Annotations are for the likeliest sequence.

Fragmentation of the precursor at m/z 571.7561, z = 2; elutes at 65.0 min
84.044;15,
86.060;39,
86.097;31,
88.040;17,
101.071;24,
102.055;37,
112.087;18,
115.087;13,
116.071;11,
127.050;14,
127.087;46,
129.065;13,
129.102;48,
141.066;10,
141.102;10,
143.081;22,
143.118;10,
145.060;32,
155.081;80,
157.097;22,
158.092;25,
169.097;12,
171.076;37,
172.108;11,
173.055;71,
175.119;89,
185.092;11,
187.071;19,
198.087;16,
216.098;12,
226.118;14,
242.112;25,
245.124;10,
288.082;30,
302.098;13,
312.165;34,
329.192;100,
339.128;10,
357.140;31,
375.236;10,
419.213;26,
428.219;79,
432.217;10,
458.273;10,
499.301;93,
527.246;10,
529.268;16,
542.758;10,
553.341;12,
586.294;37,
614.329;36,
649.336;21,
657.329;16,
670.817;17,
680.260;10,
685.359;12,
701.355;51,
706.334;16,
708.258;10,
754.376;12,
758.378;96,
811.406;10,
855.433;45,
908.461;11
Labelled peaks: 175.119 [y1+], 329.192 [y3+], 499.301 [y5+], 614.329 [y6+], 701.355 [y7+], 758.378 [y8+], 855.433 [y9+], 428.219 [y9++], 173.055 [b2+], 288.082 [b3+], 158.092 [y1-NH3+], 312.165 [y3-NH3+], 419.213 [y9-H2O++], 88.040 [a1+], 145.060 [a2+], 127.087 [internal PG-CO], 155.081 [internal PG], 242.112 [internal PGS], 357.140 [internal N(+0.98)PGS], 527.246 [internal PGSDGL], 86.097 [Imm-L/I], 112.087 [Imm-R-NH3]
Potential peptides:
  DGN(+0.98)PGSDGLPGR [almost certain, 99%]
Modified residues: deamidation on N3; Error: -2.0 ppm; Bond coverage: 8 of 11; Source protein: Collagen alpha-1(III) chain (COL3A1, P02461); Location: 1013-1024; Neutral mass: 1141.498 Da; Order taken from the database: D1-G2, G8-L9, P10-G11

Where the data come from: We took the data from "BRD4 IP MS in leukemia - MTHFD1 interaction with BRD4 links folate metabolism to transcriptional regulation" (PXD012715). Sample: Homo sapiens. Recorded for this sample: strain: MV4-11; material: nuclear extract of leukemia cells; treatment: IgG control pull-down; extract: BRD4 immunopurification, on-bead digest. Digestion protease: trypsin. Tandem mass spectra were obtained on Q Exactive by means of HCD fragmentation.